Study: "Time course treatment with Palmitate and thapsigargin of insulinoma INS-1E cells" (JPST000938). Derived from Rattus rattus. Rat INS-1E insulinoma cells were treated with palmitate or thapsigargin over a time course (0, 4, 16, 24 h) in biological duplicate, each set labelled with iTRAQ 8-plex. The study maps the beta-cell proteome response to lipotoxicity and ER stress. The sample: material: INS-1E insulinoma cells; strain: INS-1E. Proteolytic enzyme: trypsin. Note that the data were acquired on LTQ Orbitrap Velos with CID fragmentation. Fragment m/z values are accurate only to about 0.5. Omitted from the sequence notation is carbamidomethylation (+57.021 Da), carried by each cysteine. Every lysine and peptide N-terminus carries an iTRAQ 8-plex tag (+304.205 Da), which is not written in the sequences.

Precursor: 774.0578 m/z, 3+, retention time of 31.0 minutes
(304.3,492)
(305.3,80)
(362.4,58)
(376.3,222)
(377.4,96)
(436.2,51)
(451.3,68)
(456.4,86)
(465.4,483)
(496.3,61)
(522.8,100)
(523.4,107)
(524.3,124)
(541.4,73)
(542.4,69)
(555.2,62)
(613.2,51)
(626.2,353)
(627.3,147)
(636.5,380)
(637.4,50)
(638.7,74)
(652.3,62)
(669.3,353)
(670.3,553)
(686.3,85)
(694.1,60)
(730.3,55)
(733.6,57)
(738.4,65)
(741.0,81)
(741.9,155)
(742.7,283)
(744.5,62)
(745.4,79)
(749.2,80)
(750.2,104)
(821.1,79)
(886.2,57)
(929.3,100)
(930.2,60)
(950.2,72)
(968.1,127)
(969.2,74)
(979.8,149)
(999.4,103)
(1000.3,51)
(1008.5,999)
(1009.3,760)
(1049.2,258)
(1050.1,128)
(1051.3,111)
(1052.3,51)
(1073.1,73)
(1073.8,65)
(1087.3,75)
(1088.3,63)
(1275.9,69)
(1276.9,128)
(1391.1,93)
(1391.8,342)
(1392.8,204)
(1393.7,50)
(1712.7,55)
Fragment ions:
y_2 +ER	304.3
y_8^2	465.4
y_9^2 +D	522.8
y_11^2 +NI	636.5
y_12^2 +D	694.1
y_13^3 +V	496.3
y_18^2	979.8
b_1 +G	362.4
b_10	1276.9
b_11 +D	1391.8
b_18^2	1073.8
b_11 13C	1392.8
Plausible peptides:
#1 GPTSTSVDNIDGTPVRDER (confidence 90%)
PTMs: only the fixed ones | Molecular formula: C88[13C]7H158N29[15N]O37 | Error: -4.0 ppm | Matched intensity: 26%